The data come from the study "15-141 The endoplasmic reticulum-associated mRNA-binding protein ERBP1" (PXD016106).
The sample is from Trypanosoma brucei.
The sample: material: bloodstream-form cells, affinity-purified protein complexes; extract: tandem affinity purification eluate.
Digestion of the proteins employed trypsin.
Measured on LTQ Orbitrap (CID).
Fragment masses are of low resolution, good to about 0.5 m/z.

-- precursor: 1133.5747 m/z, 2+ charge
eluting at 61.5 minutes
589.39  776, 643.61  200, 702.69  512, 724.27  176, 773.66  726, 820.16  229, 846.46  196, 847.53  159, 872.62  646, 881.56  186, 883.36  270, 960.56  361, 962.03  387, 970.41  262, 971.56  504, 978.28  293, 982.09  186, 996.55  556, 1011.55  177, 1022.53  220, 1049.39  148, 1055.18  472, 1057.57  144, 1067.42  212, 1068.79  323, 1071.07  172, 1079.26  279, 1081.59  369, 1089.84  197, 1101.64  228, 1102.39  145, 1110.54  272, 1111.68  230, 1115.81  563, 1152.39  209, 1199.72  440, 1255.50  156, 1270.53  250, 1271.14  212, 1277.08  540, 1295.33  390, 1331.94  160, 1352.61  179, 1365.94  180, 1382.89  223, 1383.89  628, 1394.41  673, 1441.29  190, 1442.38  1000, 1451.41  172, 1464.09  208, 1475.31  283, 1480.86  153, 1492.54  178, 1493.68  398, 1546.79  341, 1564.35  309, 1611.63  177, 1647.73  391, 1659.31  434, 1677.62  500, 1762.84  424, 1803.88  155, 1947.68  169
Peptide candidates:
  SGETEDTYIADLVVALGSGQIK (confidence 99%)
Modified residues: none
Chemical formula: C98H160N24O37
Precursor mass error: -1.2 ppm
Matched intensity: 43%
Cleavages seen: 10 of 21
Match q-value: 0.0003
Organism: Trypanosoma brucei
Fragment matches: y(6) (589.39), y(8) (773.66), y(9) (872.62), y(10) (971.56), y(12) (1199.72), y(13) (1270.53), y(14) (1383.89), y(15) (1546.79), y(16) (1647.73), y(17) (1762.84), b(8) (883.36), b(9) (996.55), b(10) (1067.42), b(12) (1295.33), b(13) (1394.41), b(14) (1493.68), b(16) (1677.62), b(9)-H2O (978.28), b(10)-H2O (1049.39), b(18)-H2O (1803.88)